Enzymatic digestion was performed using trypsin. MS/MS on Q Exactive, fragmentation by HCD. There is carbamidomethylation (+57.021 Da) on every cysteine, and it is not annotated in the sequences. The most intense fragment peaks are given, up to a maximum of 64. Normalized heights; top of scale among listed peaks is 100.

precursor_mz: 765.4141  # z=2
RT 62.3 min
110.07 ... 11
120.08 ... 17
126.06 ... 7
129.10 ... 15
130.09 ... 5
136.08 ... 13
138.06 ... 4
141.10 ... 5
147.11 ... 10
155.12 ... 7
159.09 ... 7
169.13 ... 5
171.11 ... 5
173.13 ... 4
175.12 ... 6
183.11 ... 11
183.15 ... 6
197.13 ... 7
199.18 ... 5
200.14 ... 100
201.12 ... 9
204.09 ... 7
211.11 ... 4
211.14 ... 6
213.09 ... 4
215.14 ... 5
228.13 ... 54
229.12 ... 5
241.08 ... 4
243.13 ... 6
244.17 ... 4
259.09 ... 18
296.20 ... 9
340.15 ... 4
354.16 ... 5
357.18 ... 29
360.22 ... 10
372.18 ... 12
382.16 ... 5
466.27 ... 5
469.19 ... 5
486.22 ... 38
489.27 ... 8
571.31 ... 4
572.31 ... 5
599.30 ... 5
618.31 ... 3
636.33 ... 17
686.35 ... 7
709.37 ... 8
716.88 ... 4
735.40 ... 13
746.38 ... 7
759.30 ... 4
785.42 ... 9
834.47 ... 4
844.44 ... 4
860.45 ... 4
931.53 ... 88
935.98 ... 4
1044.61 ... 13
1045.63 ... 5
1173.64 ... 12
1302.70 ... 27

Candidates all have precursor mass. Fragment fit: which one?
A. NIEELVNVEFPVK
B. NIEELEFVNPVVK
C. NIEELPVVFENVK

Choice C (NIEELPVVFENVK).

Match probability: 0.99
Fragment matches: [(120.08, "immonium F"), (129.10, "y(1)-H2O"), (130.09, "y(1)-NH3"), (147.11, "y(1)"), (169.13, "internal-PV-CO"), (183.15, "internal-LP-CO"), (197.13, "internal-PV"), (200.14, "a(2)"), (211.11, "b(2)-NH3"), (211.14, "internal-LP"), (215.14, "internal-IE-CO"), (228.13, "b(2)"), (241.08, "internal-EE-H2O"), (243.13, "internal-IE"), (259.09, "internal-EE"), (296.20, "internal-PVV"), (340.15, "b(3)-NH3"), (354.16, "internal-IEE-H2O"), (357.18, "b(3)"), (360.22, "y(3)"), (372.18, "internal-IEE"), (466.27, "y(8)++"), (469.19, "b(4)-NH3"), (486.22, "b(4)"), (489.27, "y(4)"), (571.31, "a(5)"), (599.30, "b(5)"), (636.33, "y(5)"), (686.35, "internal-PVVFEN"), (735.40, "y(6)"), (834.47, "y(7)"), (931.53, "y(8)"), (1044.61, "y(9)"), (1173.64, "y(10)"), (1302.70, "y(11)")]